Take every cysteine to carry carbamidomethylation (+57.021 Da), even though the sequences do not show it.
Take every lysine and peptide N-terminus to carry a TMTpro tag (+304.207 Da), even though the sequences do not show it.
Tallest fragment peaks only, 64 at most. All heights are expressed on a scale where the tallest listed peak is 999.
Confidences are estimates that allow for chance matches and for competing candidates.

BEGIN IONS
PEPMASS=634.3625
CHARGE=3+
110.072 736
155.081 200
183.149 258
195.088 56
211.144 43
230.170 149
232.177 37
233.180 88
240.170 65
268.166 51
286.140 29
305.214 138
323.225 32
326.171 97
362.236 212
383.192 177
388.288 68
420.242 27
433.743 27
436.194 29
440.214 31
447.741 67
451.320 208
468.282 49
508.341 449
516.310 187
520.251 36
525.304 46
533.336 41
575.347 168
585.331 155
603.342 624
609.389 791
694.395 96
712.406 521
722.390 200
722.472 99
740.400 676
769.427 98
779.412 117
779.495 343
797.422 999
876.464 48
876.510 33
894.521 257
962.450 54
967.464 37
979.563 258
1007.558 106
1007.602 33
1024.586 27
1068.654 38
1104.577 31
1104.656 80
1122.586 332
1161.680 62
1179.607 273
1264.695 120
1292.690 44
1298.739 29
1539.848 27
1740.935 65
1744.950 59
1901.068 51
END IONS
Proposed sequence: GPGSHGPIDGITGK, 99%
PTMs: only the fixed ones; Formula: C71[13C]14H139N19[15N]4O25; Intensity explained: 90%; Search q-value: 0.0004; Protein's organism: Python bivittatus; Observed mass: 1900.066 Da
Peak annotations: 110.072 = imm(H) | 155.081 = int(PG) | 183.149 = int(PI-28) | 195.088 = int(HG) | 211.144 = int(PI) | 268.166 = int(GPI) | 286.140 = int(IDG) | 305.214 = tag ion | 326.171 = int(PID) | 362.236 = b1 | 383.192 = int(GPID) | 436.194 = int(PGSHG) | 447.741 = b7^2 | 451.320 = y1 | 508.341 = y2 | 516.310 = b3 | 575.347 = a4 | 585.331 = b4-18 | 603.342 = b4 | 609.389 = y3 | 712.406 = a5 | 722.390 = b5-18 | 722.472 = y4 | 740.400 = b5 | 769.427 = a6 | 779.412 = b6-18 | 779.495 = y5 | 797.422 = b6 | 876.464 = b7-18 | 876.510 = y6-18 | 894.521 = y6 | 979.563 = a8 | 1007.558 = b8 | 1007.602 = y7 | 1104.577 = b9-18 | 1104.656 = y8 | 1122.586 = b9 | 1161.680 = y9 | 1179.607 = b10 | 1264.695 = a11 | 1292.690 = b11 | 1298.739 = y10 | 1539.848 = y13 | 1901.068 = p

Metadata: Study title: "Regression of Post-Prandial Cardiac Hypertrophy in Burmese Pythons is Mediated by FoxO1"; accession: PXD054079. The sample comes from Python bivittatus. Sample details: material: heart ventricle tissue; mixed: pooled feeding timepoints (TMT multiplex). The proteins underwent trypsin digestion. Instrument used: Q Exactive HF-X. Fragment m/z values are singly charged equivalents where a charge could be assigned, and as recorded otherwise.